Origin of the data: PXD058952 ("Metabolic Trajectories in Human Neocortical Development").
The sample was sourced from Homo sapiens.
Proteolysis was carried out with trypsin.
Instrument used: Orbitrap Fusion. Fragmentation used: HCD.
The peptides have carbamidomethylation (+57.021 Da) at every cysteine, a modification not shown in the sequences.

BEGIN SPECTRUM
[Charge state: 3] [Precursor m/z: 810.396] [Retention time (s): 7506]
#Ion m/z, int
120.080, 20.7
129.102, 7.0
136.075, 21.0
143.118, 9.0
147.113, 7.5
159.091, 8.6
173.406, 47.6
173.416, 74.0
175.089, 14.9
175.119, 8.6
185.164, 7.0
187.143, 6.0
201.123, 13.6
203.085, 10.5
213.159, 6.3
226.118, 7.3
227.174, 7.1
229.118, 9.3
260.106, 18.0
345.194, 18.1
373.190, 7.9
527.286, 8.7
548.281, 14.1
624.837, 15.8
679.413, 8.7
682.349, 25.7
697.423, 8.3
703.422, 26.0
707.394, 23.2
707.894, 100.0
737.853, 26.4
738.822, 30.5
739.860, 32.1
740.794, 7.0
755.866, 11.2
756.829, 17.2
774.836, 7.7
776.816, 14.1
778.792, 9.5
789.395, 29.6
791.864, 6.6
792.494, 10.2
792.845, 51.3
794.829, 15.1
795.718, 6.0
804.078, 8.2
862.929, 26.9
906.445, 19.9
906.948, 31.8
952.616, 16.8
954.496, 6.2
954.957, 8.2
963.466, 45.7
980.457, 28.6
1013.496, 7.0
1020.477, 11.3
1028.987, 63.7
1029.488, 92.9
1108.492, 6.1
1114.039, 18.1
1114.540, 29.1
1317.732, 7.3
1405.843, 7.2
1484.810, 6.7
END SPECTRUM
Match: AMGIMNSFVN[Deamidated]DIFERIAGEASR
Probability: 0.99
Next best: n/a
Elemental formula: C104H165N29O34S2; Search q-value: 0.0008; Measured neutral mass: 2428.166 Da; Order not fixed by the main ion series: A1-M2, I12-S21
Identified fragments:
120.08  Imm-F
175.09  a2
175.12  y1
203.09  b2
260.11  b3
345.19  a4
373.19  b4
624.84  y11++
682.35  y12++
739.86  y13++
789.40  y14++
862.93  y15++
906.45  y16++
906.95  y16++ M+1
954.96  y17-NH3++
963.47  y17++
1020.48  y18-NH3++
1028.99  y18++
1029.49  y18++ M+1
1114.04  y20++
1114.54  y20++ M+1